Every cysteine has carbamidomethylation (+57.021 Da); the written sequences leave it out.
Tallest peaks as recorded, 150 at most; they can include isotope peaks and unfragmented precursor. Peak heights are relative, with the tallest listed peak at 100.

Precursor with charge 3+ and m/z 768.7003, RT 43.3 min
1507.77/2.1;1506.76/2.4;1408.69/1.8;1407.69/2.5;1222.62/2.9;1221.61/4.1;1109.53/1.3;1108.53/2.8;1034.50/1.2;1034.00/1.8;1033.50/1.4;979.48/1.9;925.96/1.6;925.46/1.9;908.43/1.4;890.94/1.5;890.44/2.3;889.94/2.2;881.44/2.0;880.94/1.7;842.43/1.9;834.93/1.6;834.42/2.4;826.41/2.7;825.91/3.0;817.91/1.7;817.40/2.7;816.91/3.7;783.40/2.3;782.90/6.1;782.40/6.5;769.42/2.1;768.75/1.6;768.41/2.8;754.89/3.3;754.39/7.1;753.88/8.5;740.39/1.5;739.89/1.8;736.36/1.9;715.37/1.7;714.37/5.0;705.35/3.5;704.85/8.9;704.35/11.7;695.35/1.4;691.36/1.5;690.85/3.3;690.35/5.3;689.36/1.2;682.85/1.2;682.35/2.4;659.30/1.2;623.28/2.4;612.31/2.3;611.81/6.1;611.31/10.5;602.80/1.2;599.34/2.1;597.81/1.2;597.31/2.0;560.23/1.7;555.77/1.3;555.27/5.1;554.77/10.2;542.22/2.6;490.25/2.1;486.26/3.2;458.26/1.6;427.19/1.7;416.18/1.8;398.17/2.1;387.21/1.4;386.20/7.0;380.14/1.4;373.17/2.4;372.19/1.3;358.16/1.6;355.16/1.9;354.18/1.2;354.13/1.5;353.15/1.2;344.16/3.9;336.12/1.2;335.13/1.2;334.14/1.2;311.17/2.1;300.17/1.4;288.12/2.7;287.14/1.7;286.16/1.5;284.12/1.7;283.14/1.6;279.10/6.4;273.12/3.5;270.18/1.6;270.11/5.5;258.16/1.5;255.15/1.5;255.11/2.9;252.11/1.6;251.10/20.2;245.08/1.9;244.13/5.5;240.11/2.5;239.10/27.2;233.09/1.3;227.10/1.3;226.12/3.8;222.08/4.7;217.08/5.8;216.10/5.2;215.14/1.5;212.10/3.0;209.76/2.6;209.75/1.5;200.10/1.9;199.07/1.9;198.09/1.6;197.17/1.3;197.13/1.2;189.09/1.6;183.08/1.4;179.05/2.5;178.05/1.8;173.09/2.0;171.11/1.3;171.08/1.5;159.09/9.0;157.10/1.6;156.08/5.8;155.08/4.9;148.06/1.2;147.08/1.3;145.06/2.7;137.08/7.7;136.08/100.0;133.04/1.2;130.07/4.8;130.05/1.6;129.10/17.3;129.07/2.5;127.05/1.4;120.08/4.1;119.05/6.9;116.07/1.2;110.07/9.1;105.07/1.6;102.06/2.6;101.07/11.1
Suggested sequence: KDEILDQHELWVGSQATDYG
Estimated probability: 99%
Other candidates: none
Mods: none
Monoisotopic mass: 2303.0706 Da
Precursor mass error: +3.7 ppm
Matched intensity: 79%
Bond coverage: 17 of 19
Source protein: Reticulocalbin-3 (BOX15_Mlig024316g1, A0A267GP25)
Location: 290-309
Observed mass: 2303.079 Da
Fragment annotation: 136.08 imm Y, 239.10 y2, 251.10 int. DY-CO, 129.10 int. VG-CO, 704.35 b11++, 101.07 imm Q, 611.31 b10++, 554.77 b9++, 110.07 imm H, 159.09 imm W, 704.85 b11++ 13C, 753.88 b12++, 137.08 imm Y 13C, 754.39 b12++ 13C, 782.40 b13++, 279.10 int. DY, 611.81 b10++ 13C, 782.90 b13++ 13C, 217.08 int. TD, 270.11 int. ATD-H2O, 244.13 b2, 216.10 int. SQ, 555.27 b9++ 13C, 714.37 b6, 155.08 int. AT-H2O, 1221.61 b10, 344.16 int. GSQA, 226.12 b2-H2O, 816.91 b14-H2O++, 273.12 int. GSQ, 705.35 b11++ 13C2, 754.89 b12++ 13C2, 486.26 b4, 825.91 b14++, 255.11 int. GSQ-H2O, 1222.62 b10 13C, 1108.53 b9, 145.06 int. GS, 288.12 int. ATD, 826.41 b14++ 13C, 817.40 b14-H2O++ 13C, 102.06 imm E, 1407.69 b11, 240.11 y2 13C, 1506.76 b12, 373.17 b3, 612.31 b10++ 13C2, 890.44 b15++ 13C, 783.40 b13++ 13C2, 889.94 b15++, 490.25 b8++, 1507.77 b12 13C, 599.34 b5, 173.09 int. AT, 881.44 b15-H2O++ 13C, 979.48 b8, 355.16 b3-H2O, 199.07 int. TD-H2O, 200.10 int. QA, 925.46 b16++, 842.43 b7, 245.08 int. DE, 1408.69 b11 13C, 1034.00 b18++ 13C, 416.18 int. QATD, 715.37 b6 13C, 817.91 b14-H2O++ 13C2, 880.94 b15-H2O++, 287.14 int. SQA, 198.09 int. SQ-H2O, 189.09 int. TD-CO, 252.11 int. DY-CO 13C, 925.96 b16++ 13C, 458.26 a4, 157.10 int. VG, 358.16 int. DEI, 890.94 b15++ 13C2, 258.16 int. WV-CO, 354.13 y3, 286.16 int. WV, 127.05 int. GS-H2O, 1033.50 b18++, 300.17 b5++, 695.35 b11-H2O++, 380.14 int. TDY, 1109.53 b9 13C, 372.19 int. VGSQ, 555.77 b9++ 13C2, 227.10 b2-NH3, 602.80 b10-NH3++, 1034.50 b18++ 13C2, 336.12 y3-H2O

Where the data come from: In terms of species, the sample is from Macrostomum lignano. The sample: strain: DV1; material: tail tissue; extract: deglycosylated. Protease used: Lys-N. Acquisition: HCD on Q Exactive.